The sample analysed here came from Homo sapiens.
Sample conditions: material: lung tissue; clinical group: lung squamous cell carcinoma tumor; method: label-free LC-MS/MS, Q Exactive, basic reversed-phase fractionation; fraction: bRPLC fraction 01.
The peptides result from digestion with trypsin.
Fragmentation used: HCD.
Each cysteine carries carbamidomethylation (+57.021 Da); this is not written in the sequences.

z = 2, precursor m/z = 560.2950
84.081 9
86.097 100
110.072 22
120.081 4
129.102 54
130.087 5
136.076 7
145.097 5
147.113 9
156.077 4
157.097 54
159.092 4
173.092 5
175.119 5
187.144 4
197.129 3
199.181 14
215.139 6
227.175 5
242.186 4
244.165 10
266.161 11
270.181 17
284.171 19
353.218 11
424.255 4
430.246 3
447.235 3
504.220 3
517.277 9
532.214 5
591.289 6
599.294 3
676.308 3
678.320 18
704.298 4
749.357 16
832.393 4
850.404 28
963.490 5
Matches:
1. (+43.01)-LITASGSYHK: 99%
Chemical formula: C49H78N14O16; Calculated monoisotopic mass: 1118.5720 Da; Organism: Homo sapiens; Residues whose order the peaks leave open: G6-S7
Identified fragments: imm K-NH3 84.081, imm L/I 86.097, imm H 110.072, a1 129.102, y1-NH3 130.087, imm Y 136.076, int(TA-CO) 145.097, y1 147.113, b1 157.097, int(TA) 173.092, int(IT-CO) 187.144, int(IT-H2O) 197.129, int(IT) 215.139, a2 242.186, y2-H2O 266.161, b2 270.181, y2 284.171, b3-H2O 353.218, b4-H2O 424.255, y3 447.235, y5 591.289, y6 678.320, y7 749.357, y8-H2O 832.393, y8 850.404, y9 963.490